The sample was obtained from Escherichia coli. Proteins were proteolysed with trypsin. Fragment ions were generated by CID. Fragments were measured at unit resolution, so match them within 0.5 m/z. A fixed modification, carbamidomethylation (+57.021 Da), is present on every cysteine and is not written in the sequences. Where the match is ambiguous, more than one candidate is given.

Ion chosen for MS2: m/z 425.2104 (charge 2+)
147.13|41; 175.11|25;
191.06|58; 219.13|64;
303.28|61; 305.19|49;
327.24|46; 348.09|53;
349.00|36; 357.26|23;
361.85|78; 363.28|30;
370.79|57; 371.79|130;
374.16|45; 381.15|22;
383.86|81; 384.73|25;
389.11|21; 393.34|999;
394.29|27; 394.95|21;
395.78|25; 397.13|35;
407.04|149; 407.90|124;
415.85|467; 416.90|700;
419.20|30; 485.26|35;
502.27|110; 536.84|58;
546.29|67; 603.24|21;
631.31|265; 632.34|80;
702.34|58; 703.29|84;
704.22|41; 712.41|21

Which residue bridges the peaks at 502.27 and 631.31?
A difference of 129.04 is observed; it matches glutamate (E), residue mass 129.04.

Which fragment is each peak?
y1 = 147.13, y3 = 303.28, y4 = 374.16, y5 = 502.27, y6 = 631.31, y7 = 702.34, b2 = 219.13, b3 = 348.09, b7 = 703.29, y4-NH3 = 357.26, y5-NH3 = 485.26, a2 = 191.06, precursor-H2O++ = 415.85, y6 isotope = 632.34, b7 isotope = 704.22

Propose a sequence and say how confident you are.
#1 M(+15.99)AEQAGVK (99%)

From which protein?
D-amino acid dehydrogenase (dadA, P0A6J7), residues 210 to 217.

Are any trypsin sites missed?
None were missed.

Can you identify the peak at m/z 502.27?
That peak, m/z 502.27, is y5: the last 5 residues (QAGVK), charge 1+.

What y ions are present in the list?
y1, y3, y4, y5, y6 and y7.